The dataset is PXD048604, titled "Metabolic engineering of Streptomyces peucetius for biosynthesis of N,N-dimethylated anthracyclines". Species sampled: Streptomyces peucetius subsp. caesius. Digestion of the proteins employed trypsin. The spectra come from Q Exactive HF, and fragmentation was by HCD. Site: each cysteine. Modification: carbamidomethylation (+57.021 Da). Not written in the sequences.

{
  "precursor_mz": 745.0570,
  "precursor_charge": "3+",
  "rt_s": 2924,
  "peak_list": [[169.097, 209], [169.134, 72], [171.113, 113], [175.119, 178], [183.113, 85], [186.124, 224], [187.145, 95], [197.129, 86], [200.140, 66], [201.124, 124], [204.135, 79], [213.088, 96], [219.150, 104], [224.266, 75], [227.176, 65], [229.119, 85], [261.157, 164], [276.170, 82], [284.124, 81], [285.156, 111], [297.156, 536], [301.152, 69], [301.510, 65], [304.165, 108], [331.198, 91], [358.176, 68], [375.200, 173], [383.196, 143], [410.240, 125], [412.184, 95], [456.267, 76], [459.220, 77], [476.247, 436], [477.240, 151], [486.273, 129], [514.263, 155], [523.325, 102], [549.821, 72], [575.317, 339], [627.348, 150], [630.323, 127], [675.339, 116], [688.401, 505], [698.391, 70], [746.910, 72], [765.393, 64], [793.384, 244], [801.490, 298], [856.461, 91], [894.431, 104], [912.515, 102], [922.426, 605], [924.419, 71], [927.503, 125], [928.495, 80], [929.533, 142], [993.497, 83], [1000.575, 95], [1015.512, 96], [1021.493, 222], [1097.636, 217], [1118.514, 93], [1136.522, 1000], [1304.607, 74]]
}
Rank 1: TLRDSGYEVDPAQILVTNGGK - confident, 99%
Modified residues: none | Molecular formula: C96H157N27O34 | Calculated mass: 2232.1386 Da | Precursor mass error: +4.7 ppm | Matched intensity: 77% | Bond coverage: 16 of 20 | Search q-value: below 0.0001 | Source protein: Aminotransferase (OGH68_21660, A0ABY6IA23) | Protein positions: 90-110 | Order taken from the database: T1-R3, S5-G6, G20-K21
Peak annotations:
* 169.097 = PA internal
* 183.113 = VT-H2O internal
* 186.124 = b(3)(2+)
* 187.145 = a(2)
* 197.129 = b(2)-H2O
* 201.124 = VT internal
* 204.135 = y(2)
* 213.088 = DP internal
* 227.176 = IL internal
* 229.119 = EV internal
* 261.157 = y(3)
* 284.124 = DPA internal
* 297.156 = PAQ internal
* 358.176 = y(4)-NH3
* 375.200 = y(4)
* 383.196 = VDPA internal
* 410.240 = PAQI internal
* 412.184 = DPAQ internal
* 456.267 = y(9)-H2O(2+)
* 459.220 = y(5)-NH3
* 476.247 = y(5)
* 486.273 = b(4)
* 523.325 = PAQIL internal
* 575.317 = y(6)
* 630.323 = b(6)
* 688.401 = y(7)
* 765.393 = a(7)
* 793.384 = b(7)
* 801.490 = y(8)
* 894.431 = a(8)
* 912.515 = y(9)-NH3
* 922.426 = b(8)
* 929.533 = y(9)
* 993.497 = a(9)
* 1000.575 = y(10)
* 1015.512 = b(19)(2+)
* 1021.493 = b(9)
* 1097.636 = y(11)
* 1118.514 = b(10)-H2O
* 1136.522 = b(10)
* 1304.607 = b(12)